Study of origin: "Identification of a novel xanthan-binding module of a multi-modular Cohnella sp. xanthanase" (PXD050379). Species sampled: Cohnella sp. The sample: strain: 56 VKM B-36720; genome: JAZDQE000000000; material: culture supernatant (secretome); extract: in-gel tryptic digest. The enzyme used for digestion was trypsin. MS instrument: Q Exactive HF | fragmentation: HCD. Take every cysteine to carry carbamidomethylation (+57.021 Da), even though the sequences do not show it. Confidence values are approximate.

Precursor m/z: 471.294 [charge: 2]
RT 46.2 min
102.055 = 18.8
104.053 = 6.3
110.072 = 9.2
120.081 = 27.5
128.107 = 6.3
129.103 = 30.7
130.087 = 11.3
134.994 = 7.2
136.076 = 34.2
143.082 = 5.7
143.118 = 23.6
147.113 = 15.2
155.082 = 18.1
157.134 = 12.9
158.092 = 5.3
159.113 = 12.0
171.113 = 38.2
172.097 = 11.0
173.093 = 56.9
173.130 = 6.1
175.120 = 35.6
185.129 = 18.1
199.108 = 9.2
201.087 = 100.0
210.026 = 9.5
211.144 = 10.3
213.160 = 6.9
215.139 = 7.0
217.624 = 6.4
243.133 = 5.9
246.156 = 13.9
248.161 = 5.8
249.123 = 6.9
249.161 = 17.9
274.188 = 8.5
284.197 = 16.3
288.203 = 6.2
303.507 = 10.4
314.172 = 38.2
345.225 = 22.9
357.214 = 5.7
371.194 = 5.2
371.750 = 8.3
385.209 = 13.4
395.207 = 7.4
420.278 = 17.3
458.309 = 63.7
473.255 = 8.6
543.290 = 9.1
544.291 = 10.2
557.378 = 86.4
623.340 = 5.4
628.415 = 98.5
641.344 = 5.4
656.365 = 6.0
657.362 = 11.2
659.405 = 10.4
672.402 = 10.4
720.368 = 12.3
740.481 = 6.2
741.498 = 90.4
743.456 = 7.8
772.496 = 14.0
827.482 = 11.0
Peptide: (+42.01)-SALALLGVR (strong, 85%)
Molecular formula: C42H76N12O12; Share of listed intensity explained: 54%; Bonds covered: 5 of 8; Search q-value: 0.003; Protein match: Putative ATPase (DFP98_1059, A0A3D9KES8); Neutral mass: 940.573 Da; Order taken from the database: S1-A2, L5-G7
Annotation: {"102.055": "a(1)", "143.118": "internal LG-CO", "157.134": "internal AL-CO", "158.092": "y(1)-NH3", "171.113": "internal LG", "173.093": "a(2)", "175.120": "y(1)", "185.129": "internal AL", "201.087": "b(2)", "274.188": "y(2)", "284.197": "internal LLG", "314.172": "b(3)", "357.214": "a(4)", "385.209": "b(4)", "557.378": "y(5)", "628.415": "y(6)", "741.498": "y(7)"}